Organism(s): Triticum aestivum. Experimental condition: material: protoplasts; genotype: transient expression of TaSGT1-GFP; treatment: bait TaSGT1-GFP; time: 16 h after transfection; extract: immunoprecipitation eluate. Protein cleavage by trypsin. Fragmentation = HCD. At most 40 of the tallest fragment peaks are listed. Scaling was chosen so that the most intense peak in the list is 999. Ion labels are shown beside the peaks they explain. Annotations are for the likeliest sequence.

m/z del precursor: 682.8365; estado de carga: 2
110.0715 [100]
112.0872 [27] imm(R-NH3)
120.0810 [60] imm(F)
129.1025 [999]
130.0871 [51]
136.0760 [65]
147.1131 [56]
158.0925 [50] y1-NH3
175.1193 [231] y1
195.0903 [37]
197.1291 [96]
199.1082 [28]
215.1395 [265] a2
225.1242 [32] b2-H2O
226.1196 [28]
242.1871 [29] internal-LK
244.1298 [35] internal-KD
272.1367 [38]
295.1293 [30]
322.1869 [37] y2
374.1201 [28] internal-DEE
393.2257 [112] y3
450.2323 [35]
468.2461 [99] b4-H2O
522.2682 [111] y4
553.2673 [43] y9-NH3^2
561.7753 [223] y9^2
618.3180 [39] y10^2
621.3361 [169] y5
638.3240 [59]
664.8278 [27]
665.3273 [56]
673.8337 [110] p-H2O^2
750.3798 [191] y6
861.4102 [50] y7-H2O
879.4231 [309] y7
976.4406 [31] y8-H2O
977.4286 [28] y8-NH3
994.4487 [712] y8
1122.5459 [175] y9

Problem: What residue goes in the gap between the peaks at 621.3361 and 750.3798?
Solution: That is a gap of 129.0437, so it matches glutamate (E) (residue mass 129.0426).

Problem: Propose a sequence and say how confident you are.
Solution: {"ELKDEEVEAFR": "99%"}

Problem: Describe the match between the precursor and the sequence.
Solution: -2.6 ppm, based on a calculated m/z of 682.8383.

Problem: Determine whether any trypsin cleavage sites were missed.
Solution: Cleavage was missed after K3, for a total of 1.

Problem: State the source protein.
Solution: methionine--tRNA ligase (A0A3B6MLY2), residues 569 to 579; the same sequence is also encoded elsewhere (other genes: 3).